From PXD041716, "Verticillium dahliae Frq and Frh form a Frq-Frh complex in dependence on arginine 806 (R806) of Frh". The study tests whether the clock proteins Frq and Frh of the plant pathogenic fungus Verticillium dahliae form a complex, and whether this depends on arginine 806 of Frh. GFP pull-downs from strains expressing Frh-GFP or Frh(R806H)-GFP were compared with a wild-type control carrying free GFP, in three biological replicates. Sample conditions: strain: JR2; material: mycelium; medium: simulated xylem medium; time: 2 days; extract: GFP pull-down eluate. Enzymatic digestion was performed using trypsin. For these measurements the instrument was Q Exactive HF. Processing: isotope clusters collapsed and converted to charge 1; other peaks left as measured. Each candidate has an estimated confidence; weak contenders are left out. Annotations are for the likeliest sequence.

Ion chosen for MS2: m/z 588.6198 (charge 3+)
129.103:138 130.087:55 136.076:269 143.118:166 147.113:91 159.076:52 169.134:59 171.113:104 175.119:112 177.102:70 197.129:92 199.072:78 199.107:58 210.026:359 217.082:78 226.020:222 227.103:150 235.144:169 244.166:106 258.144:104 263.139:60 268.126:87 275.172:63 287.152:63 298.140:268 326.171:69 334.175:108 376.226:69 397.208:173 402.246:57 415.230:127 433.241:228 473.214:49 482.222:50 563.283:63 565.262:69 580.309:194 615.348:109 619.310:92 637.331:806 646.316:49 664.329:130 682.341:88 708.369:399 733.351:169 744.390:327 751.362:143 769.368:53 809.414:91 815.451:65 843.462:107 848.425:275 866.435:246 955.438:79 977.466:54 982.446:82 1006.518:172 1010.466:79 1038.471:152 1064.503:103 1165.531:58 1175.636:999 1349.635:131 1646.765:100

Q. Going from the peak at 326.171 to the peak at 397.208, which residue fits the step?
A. Gap: 71.037 | Match: alanine (A) | Residue mass: 71.037

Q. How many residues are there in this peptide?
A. Residue count: 18.

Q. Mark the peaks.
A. [(129.103, "y1-18"), (130.087, "y1-17"), (147.113, "y1"), (159.076, "GT internal"), (169.134, "a2"), (197.129, "b2"), (199.072, "SE-18 internal"), (199.107, "PE-28 internal"), (217.082, "SE internal"), (227.103, "PE internal"), (258.144, "y2-17"), (275.172, "y2"), (298.140, "PEA internal"), (326.171, "b3"), (397.208, "b4"), (415.230, "y4-18"), (433.241, "y4"), (482.222, "PEAPS internal"), (563.283, "b6-18"), (580.309, "y5"), (637.331, "y6"), (664.329, "b7-18"), (682.341, "b7"), (708.369, "y7"), (751.362, "b8-18"), (769.368, "b8"), (809.414, "y8"), (848.425, "y9-18"), (866.435, "y9"), (955.438, "b10"), (977.466, "y10-18"), (1038.471, "b11-18"), (1064.503, "y11-18"), (1349.635, "y14-18"), (1646.765, "y17-18")]

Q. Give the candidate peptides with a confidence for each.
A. VPEAPSTSEGTAGFGTQK
Match confidence: high

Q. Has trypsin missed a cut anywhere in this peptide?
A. Missed cleavages: none.

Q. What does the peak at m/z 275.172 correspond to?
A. It is y2 at m/z 275.172: the last 2 residues (QK), charge 1+.